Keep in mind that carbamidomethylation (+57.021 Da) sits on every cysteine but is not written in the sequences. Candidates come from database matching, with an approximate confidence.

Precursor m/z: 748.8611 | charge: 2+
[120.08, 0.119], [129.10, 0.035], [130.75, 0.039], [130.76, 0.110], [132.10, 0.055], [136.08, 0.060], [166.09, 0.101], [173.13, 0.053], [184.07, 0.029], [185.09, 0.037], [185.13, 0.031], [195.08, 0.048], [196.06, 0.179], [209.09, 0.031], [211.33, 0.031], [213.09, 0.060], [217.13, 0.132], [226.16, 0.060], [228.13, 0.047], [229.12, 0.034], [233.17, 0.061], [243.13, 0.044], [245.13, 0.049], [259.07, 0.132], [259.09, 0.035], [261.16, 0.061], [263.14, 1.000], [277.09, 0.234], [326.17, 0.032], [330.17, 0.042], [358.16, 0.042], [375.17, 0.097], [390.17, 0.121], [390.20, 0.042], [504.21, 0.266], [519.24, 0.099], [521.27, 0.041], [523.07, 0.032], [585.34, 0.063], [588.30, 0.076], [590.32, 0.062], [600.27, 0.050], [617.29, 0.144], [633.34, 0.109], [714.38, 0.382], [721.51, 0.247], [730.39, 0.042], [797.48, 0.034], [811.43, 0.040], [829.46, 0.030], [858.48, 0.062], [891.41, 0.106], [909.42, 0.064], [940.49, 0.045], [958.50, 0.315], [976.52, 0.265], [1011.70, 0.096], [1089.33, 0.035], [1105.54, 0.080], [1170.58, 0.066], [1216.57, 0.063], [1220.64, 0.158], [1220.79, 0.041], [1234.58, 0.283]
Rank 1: EM[Oxidation]PFPKYPVEPF, very strong
Mods: oxidation on M2
Molecular formula: C73H101N13O19S
Calculated mass: 1495.7057 Da
Mass error: +1.3 ppm
Explained intensity: 59%
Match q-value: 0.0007
Source protein: Beta-casein (CSN2, P02666)
Taxon: Bos taurus
Neutral mass: 1495.708 Da
Stretches of unproven order: E1-M2, P3-F4, P5-Y7, P8-V9
Peaks accounted for:
- y2, 263.14
- int(PKYPVE), 714.38
- y8-H2O, 958.50
- b10, 1234.58
- y8, 976.52
- b2, 277.09
- y10, 1220.64
- b2-H2O, 259.07
- Imm-F, 120.08
- int(PFPKY), 633.34
- b7-H2O, 891.41
- y1, 166.09
- b9, 1105.54
- y5, 588.30
- b10-CH4SO, 1170.58
- b7, 909.42
- b10-H2O, 1216.57
- int(PKYPV), 585.34
- b2-CH4SO, 213.09
- Imm-Y, 136.08
- int(PK), 226.16
- y2-H2O, 245.13
- int(VE), 229.12
- int(PVE), 326.17

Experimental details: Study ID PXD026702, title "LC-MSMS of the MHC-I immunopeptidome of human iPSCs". Biological source: Homo sapiens. Sample conditions: strain: hiPSC22; material: cells; treatment: interferon gamma; dose: 40 ng/mL; time: 72 hours; extract: MHC class I immunoprecipitation (W6/32). The peptides went into the measurement without being digested by a protease. Source instrument: Q Exactive HF.